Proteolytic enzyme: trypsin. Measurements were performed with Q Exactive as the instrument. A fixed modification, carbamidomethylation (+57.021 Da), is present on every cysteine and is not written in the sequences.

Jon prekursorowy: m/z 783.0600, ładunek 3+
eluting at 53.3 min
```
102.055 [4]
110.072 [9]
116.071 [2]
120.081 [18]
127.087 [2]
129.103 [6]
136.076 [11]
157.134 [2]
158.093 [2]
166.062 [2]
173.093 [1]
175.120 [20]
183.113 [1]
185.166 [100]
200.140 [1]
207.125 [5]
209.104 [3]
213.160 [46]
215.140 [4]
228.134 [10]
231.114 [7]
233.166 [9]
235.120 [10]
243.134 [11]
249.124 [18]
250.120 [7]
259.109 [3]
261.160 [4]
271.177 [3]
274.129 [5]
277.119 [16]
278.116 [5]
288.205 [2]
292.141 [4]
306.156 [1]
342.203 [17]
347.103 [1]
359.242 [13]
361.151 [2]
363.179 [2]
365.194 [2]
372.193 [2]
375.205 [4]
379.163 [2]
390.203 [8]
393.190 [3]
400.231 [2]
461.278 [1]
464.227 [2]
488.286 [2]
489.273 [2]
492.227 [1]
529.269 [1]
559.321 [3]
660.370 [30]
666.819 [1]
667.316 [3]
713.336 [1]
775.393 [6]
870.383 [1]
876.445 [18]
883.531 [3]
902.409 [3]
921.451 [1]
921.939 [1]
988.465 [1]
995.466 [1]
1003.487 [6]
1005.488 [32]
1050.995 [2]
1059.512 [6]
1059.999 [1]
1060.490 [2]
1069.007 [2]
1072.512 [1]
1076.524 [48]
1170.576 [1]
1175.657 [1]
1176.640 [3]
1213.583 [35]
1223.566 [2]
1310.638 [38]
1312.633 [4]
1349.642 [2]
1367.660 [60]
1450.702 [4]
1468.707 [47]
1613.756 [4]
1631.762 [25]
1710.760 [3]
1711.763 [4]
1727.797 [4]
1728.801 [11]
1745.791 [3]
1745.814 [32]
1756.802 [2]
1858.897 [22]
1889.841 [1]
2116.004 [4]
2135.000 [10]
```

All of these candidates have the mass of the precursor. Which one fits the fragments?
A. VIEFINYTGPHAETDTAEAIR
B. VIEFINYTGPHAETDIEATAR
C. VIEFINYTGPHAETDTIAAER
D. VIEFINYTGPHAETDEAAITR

A, peptide VIEFINYTGPHAETDTAEAIR.

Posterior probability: 99%
Peak labels: 102.055 is imm(E), 110.072 is imm(H), 120.081 is imm(F), 136.076 is imm(Y), 158.093 is y1-NH3, 173.093 is internal TA, 175.120 is y1, 185.166 is a2, 200.140 is internal IN-CO, 207.125 is internal PH-CO, 209.104 is internal HA, 213.160 is b2, 215.140 is internal IE-CO, 228.134 is internal IN, 233.166 is internal FI-CO, 235.120 is internal PH, 243.134 is internal IE, 249.124 is internal EF-CO, 250.120 is internal NY-CO, 259.109 is internal EF-H2O, 261.160 is internal FI, 271.177 is y2-NH3, 277.119 is internal EF, 278.116 is internal NY, 288.205 is y2, 292.141 is internal GPH, 306.156 is internal PHA, 342.203 is b3, 359.242 is y3, 361.151 is internal NYT-H2O, 363.179 is internal GPHA, 372.193 is internal IEF-H2O, 375.205 is internal FIN, 379.163 is internal NYT, 390.203 is internal IEF, 393.190 is internal TGPH, 461.278 is a4, 488.286 is y4, 489.273 is b4, 559.321 is y5, 660.370 is y6, 775.393 is y7, 876.445 is y8, 921.451 is b17-H2O(2+), 921.939 is b17-NH3(2+), 988.465 is y9-NH3, 1003.487 is y18(2+), 1005.488 is y9, 1076.524 is y10, 1213.583 is y11, 1310.638 is y12, 1349.642 is y13-H2O, 1367.660 is y13, 1450.702 is y14-H2O, 1468.707 is y14, 1613.756 is y15-H2O, 1631.762 is y15, 1727.797 is y16-H2O, 1728.801 is y16-NH3, 1745.814 is y16, 1858.897 is y17, 2135.000 is y19